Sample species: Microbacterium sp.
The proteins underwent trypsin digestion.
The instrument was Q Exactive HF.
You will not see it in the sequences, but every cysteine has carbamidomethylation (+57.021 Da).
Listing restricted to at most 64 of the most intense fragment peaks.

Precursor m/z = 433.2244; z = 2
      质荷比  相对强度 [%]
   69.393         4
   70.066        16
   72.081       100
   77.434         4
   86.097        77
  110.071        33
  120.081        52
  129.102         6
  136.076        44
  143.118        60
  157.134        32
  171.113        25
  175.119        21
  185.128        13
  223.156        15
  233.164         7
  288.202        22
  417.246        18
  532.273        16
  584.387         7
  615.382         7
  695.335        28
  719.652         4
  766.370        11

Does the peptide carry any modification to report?
Negative.

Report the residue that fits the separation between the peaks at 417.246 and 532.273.
Difference 115.027, in line with aspartate (D) (residue mass 115.027).

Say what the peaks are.
175.119 y1 | 288.202 y2 | 417.246 y3 | 532.273 y4 | 695.335 y5 | 766.370 y6 | 171.113 b2 | 143.118 a2 | 72.081 imm(V) | 86.097 imm(L/I) | 136.076 imm(Y)

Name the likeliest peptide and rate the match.
VAYDELR (almost certain)

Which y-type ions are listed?
y1, y2, y3, y4, y5 and y6.

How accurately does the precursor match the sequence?
By calculation the m/z is 433.2243, which means an error of +0.1 ppm.